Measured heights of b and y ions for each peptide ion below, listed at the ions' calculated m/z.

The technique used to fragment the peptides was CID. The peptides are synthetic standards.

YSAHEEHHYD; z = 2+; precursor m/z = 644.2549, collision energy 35
297.1081	13	y2
434.1670	18	y3
459.1987	3	b4
483.6887	28	y7(2+)
496.2045	25	b8(2+)
519.2072	14	y8(2+)
562.7232	11	y9(2+)
571.2260	9	y4
577.7361	100	b9(2+)
588.2413	8	b5
700.2686	7	y5
717.2839	5	b6
829.3111	15	y6
854.3428	24	b7
966.3701	5	y7
991.4017	20	b8
1037.4071	2	y8

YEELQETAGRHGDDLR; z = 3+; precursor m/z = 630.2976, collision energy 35
202.1186	6	y3(2+)
288.2030	64	y2
293.1132	18	b2
403.2299	5	y3
422.1558	12	b3
434.7228	1	y7(2+)
463.2336	4	y8(2+)
498.7521	5	y9(2+)
518.2569	1	y4
535.2399	5	b4
549.2759	10	y10(2+)
575.2784	4	y5
589.2778	4	b10(2+)
613.7972	20	y11(2+)
657.8073	5	b11(2+)
663.2985	2	b5
677.8265	30	y12(2+)
686.3180	1	b12(2+)
712.3373	7	y6
734.3686	34	y13(2+)
743.8315	4	b13(2+)
792.3410	12	b6
798.8899	67	y14(2+)
801.3450	100	b14(2+)
857.8870	1	b15(2+)
863.4112	25	y15(2+)
868.4384	1	y7
964.4258	1	b8
1177.5483	2	b10

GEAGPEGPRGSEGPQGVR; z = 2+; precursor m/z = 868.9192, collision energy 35
331.2088	2	y3
556.3202	3	y5
570.2994	4	y11(2+)
598.8102	78	y12(2+)
613.3416	47	y6
639.7891	1	b14(2+)
703.8184	7	b15(2+)
711.8578	4	y14(2+)
732.3291	7	b16(2+)
740.3686	6	y15(2+)
742.3842	2	y7
775.8871	100	y16(2+)
781.8633	1	b17(2+)
829.4163	6	y8
840.4084	2	y17(2+)
851.4006	30	b9
886.4377	15	y9
995.4541	2	b11
1124.4967	35	b12
1181.5182	4	b13
1196.6130	1	y12
1406.6295	5	b15
1463.6510	1	b16
1562.7194	6	b17

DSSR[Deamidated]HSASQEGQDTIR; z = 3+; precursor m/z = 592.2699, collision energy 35
175.1190	3	y1
203.0663	2	b2
252.6425	1	y4(2+)
288.2030	14	y2
290.0983	2	b3
316.6718	3	y5(2+)
336.1408	4	b6(2+)
345.1825	9	y6(2+)
371.6594	4	b7(2+)
389.2507	14	y3
409.7038	6	y7(2+)
415.1754	12	b8(2+)
447.1834	5	b4
473.7331	14	y8(2+)
479.2047	31	b9(2+)
504.2776	42	y4
517.2491	34	y9(2+)
543.7260	83	b10(2+)
552.7676	13	y10(2+)
572.2367	70	b11(2+)
584.2423	66	b5
596.2836	2	y11(2+)
632.3362	25	y5
636.2660	23	b12(2+)
664.8131	16	y12(2+)
671.2744	5	b6
689.3577	100	y6
693.7795	13	b13(2+)
742.3115	32	b7
743.3557	17	y13(2+)
744.3033	24	b14(2+)
786.8717	12	y14(2+)
800.8453	10	b15(2+)
818.4003	42	y7
829.3435	9	b8
830.3877	7	y15(2+)
946.4589	5	y8
957.4020	9	b9
1033.4908	2	y9
1086.4447	3	b10
1143.4661	1	b11

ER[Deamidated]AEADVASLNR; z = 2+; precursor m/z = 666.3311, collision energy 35
287.1350	6	b2
289.1619	22	y2
358.1721	5	b3
387.7089	3	y7(2+)
402.2459	24	y3
487.2147	5	b4
489.2780	95	y4
523.2673	10	y10(2+)
558.2518	4	b5
560.3151	100	y5
601.8098	7	y11(2+)
659.3835	31	y6
772.3472	7	b7
774.4105	51	y7
843.3843	10	b8
845.4476	60	y8
930.4163	3	b9
974.4902	39	y9
1043.5004	3	b10
1045.5272	52	y10
1157.5433	3	b11

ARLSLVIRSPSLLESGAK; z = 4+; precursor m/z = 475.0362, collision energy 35
246.1266	2	y5(2+)
271.1765	3	b5(2+)
275.1714	5	y3
302.6687	28	y6(2+)
320.7107	14	b6(2+)
359.2107	12	y7(2+)
362.2034	21	y4
377.2527	4	b7(2+)
394.2435	6	b11(3+)
419.9102	4	y12(3+)
428.2616	1	b4
431.9382	6	b12(3+)
452.9330	13	y13(3+)
455.3033	5	b8(2+)
490.6277	2	y14(3+)
491.2460	62	y5
512.6471	16	b14(3+)
541.3456	18	b5
572.8196	3	y11(2+)
584.3440	1	b17(3+)
590.8617	63	b11(2+)
604.3301	34	y6
629.3617	24	y12(2+)
640.4141	5	b6
647.4037	100	b12(2+)
678.8959	10	y13(2+)
703.9457	19	b13(2+)
717.4141	3	y7
768.4670	4	b14(2+)

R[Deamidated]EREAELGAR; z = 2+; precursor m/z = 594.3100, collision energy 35
175.1190	10	y1
246.1561	1	y2
287.1350	2	b2
303.1775	5	y3
308.6743	1	y6(2+)
373.1956	2	y7(2+)
386.6828	1	b6(2+)
416.2616	100	y4
443.2361	4	b3
451.2462	2	y8(2+)
471.7356	10	b8(2+)
507.2542	4	b9(2+)
515.7675	5	y9(2+)
545.3042	12	y5
572.2787	67	b4
616.3413	39	y6
643.3158	5	b5
745.3839	66	y7
772.3584	53	b6
885.4424	13	b7
942.4639	8	b8
1013.5010	15	b9

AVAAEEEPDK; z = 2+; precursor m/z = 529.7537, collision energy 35
171.1128	18	b2
242.1499	15	b3
313.1870	12	b4
359.1925	17	y3
442.2296	12	b5
444.7009	33	y8(2+)
488.2351	13	y4
494.2351	5	y9(2+)
571.2722	8	b6
617.2777	19	y5
700.3148	11	b7
746.3203	37	y6
797.3676	2	b8
817.3574	34	y7
888.3945	100	y8
912.3945	4	b9

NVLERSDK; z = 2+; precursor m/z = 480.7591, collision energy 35
147.1128	4	y1
214.1186	17	b2
262.1397	2	y2
327.2027	9	b3
349.1718	3	y3
374.2034	20	y6(2+)
423.7376	18	y7(2+)
456.2453	5	b4
505.2729	14	y4
612.3464	3	b5
634.3155	27	y5
699.3784	3	b6
747.3995	100	y6
814.4053	20	b7
846.4680	2	y7

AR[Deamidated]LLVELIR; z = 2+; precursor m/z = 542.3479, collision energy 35
175.1190	9	y1
229.1295	28	b2
288.2030	22	y2
342.2136	43	b3
401.2871	14	y3
428.2867	11	y7(2+)
455.2976	16	b4
506.8293	3	y8(2+)
530.3297	49	y4
554.3661	7	b5
629.3981	71	y5
683.4086	3	b6
742.4822	87	y6
796.4927	7	b7
855.5662	100	y7
909.5768	9	b8

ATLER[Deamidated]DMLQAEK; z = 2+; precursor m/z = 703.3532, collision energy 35
276.1554	24	y2
286.1761	3	b3
344.1690	16	b6(2+)
347.1925	55	y3
360.1915	15	y6(2+)
415.2187	44	b4
417.7049	1	y7(2+)
475.2511	77	y4
496.2475	17	y8(2+)
530.2606	41	b9(2+)
560.7688	25	y9(2+)
565.7792	13	b10(2+)
572.3038	61	b5
588.3351	91	y5
617.3108	100	y10(2+)
630.3005	30	b11(2+)
667.8347	34	y11(2+)
687.3308	42	b6
719.3756	40	y6
818.3713	22	b7
834.4026	89	y7
931.4553	49	b8
991.4877	74	y8
1059.5139	38	b9
1120.5303	16	y9
1130.5510	31	b10
1259.5936	43	b11

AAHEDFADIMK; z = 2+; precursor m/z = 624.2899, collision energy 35
278.1533	4	y2
280.1404	7	b3
391.2374	10	y3
409.1830	5	b4
485.7169	1	b9(2+)
506.2643	3	y4
524.2100	7	b5
553.2527	100	y9(2+)
577.3014	3	y5
588.7713	8	y10(2+)
671.2784	2	b6
724.3698	9	y6
742.3155	3	b7
839.3968	16	y7
857.3424	13	b8
968.4393	23	y8
970.4265	10	b9
1101.4669	6	b10
1105.4983	2	y9